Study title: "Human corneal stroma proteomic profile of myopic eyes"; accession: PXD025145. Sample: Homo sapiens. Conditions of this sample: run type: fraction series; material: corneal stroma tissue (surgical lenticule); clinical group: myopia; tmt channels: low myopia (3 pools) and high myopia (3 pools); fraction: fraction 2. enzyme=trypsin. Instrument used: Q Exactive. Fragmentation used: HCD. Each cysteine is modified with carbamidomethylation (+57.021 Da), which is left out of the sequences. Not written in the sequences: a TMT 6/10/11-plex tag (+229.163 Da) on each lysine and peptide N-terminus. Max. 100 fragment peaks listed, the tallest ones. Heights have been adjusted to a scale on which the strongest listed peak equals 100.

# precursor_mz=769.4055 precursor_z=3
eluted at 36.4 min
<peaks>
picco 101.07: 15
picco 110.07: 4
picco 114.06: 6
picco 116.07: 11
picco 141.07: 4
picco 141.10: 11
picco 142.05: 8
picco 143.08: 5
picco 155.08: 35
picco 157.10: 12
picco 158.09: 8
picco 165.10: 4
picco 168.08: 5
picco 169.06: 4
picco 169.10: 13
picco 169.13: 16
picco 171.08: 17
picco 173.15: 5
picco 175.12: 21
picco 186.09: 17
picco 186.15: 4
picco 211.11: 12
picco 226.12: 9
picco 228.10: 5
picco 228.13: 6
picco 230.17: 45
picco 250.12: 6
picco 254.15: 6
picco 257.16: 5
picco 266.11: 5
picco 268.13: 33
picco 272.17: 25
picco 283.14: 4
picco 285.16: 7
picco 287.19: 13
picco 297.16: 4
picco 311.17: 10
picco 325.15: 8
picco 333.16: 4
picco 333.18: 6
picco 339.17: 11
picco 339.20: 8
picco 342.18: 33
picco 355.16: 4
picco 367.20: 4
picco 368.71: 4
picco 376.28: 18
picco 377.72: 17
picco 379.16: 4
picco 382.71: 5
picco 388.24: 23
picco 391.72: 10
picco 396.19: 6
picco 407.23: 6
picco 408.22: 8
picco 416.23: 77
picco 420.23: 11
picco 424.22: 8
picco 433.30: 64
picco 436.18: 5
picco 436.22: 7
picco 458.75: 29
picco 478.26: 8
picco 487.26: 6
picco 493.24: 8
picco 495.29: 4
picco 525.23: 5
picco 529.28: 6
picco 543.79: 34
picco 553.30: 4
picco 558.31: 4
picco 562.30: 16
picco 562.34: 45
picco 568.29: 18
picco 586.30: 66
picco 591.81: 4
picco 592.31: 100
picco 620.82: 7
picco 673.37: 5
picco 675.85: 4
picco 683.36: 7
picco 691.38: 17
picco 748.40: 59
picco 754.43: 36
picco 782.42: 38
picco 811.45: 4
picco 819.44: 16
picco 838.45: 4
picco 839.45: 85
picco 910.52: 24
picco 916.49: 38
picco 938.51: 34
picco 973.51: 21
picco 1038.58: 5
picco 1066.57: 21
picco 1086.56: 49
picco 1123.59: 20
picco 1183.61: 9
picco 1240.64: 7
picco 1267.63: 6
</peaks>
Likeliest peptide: GEP(ox)GPVGVQGPP(ox)GPAGEEGK - 90%
PTMs: oxidation on P3 and oxidation on P12 | Calculated mass: 2305.1956 Da | Share of listed intensity explained: 81% | Backbone bonds with an ion: 19 of 19 | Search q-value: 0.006 | From protein: Collagen alpha-1(I) chain (COL1A1, P02452) | Neutral mass: 2305.195 Da | Residues whose order the peaks leave open: none
Ion assignments: 101.07 -> imm(Q) | 141.10 -> int. PA-CO | 143.08 -> int. P(ox)G-CO | 155.08 -> int. GP | 157.10 -> int. VG | 158.09 -> int. QG-CO | 169.10 -> int. PA | 171.08 -> int. P(ox)G | 186.09 -> int. QG | 211.11 -> int. PP(ox) | 226.12 -> int. GPA | 228.13 -> int. VQ | 230.17 -> cleaved tag | 254.15 -> int. GPV | 268.13 -> int. P(ox)GP | 283.14 -> int. QGP | 285.16 -> int. GVQ | 287.19 -> b1 | 311.17 -> int. GPVG | 325.15 -> int. GPP(ox)G | 339.17 -> int. P(ox)GPA | 355.16 -> int. PAGE | 367.20 -> int. P(ox)GPV | 376.28 -> y1 | 388.24 -> a2 | 396.19 -> int. QGPP(ox) | 416.23 -> b2 | 424.22 -> int. P(ox)GPVG | 433.30 -> y2 | 436.22 -> int. PP(ox)GPA | 458.75 -> y7++ | 487.26 -> y8++ | 493.24 -> int. PP(ox)GPAG | 525.23 -> int. P(ox)GPAGE | 529.28 -> b3 | 543.79 -> y9++ | 558.31 -> a4 | 562.34 -> y3 | 568.29 -> b4-H2O | 586.30 -> b4 | 592.31 -> y10++ | 620.82 -> y11++ | 673.37 -> y4-H2O | 675.85 -> y12-H2O++ | 683.36 -> b5 | 691.38 -> y4 | 748.40 -> y5 | 754.43 -> a6 | 782.42 -> b6 | 811.45 -> a7 | 819.44 -> y6 | 839.45 -> b7 | 910.52 -> a8 | 916.49 -> y7 | 938.51 -> b8 | 973.51 -> y8 | 1038.58 -> a9 | 1066.57 -> b9 | 1086.56 -> y9 | 1123.59 -> b10 | 1183.61 -> y10 | 1240.64 -> y11